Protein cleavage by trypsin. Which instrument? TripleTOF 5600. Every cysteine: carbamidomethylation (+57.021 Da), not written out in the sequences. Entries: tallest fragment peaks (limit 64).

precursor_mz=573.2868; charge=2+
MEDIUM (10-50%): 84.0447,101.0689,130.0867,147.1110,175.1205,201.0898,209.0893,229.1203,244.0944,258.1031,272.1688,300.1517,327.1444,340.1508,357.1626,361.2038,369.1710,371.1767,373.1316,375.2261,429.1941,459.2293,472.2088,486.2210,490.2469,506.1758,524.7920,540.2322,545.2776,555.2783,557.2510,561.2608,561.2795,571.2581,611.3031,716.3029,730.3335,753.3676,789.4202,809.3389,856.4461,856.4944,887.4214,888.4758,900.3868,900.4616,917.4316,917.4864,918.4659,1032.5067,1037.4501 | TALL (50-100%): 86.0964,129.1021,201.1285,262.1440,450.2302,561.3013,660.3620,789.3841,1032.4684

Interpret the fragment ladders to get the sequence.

With a charge of 2+, the precursor at m/z 573.2868 amounts to 1144.559 Da as a neutral molecule.

y series, C-terminal residue first, counted from water plus a proton (19.018):
y1 147.1110: +128.0932 = K
y2 262.1440: +115.0330 = D
y3 361.2038: +99.0598 = V
y4 490.2469: +129.0431 = E
y5 561.2795: +71.0326 = A
y6 660.3620: +99.0825 = V
Delta (MH+ - last y): 485.20 = a gap (residues unknown)

We read the b series from the N-terminus, starting from a proton (1.007):
b2 229.1203: +228.1130 = possibly D + L/I, or E + V, or M + P
b4 486.2210: +257.1007 = possibly A + W, or C(+57.02) + P, or E + Q

Partial sequence: [gap 228.1130][gap 257.1007]VAEVDK.

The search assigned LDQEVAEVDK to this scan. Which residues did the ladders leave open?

- LD: calculated 228.111, observed 228.1130
- QE: calculated 257.101, observed 257.1007
Total: 1144.561 Da calculated, 1144.559 Da from the precursor.

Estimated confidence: 0.99
Peak labels: y6 (660.3620), y7 (789.3841), y9 (1032.4684), y1-H2O (129.1021), y2 (262.1440), y8-H2O++ (450.2302), imm(L/I) (86.0964), b2 (229.1203), y4 (490.2469), y3 (361.2038), b3-NH3 (340.1508), imm(Q) (101.0689), y5 (561.2795), int. DQE (373.1316), int. EVA (300.1517), y1-NH3 (130.0867), y8++ (459.2293), imm(E-H2O) (84.0447), y1 (147.1110), int. EVAE (429.1941), b4 (486.2210)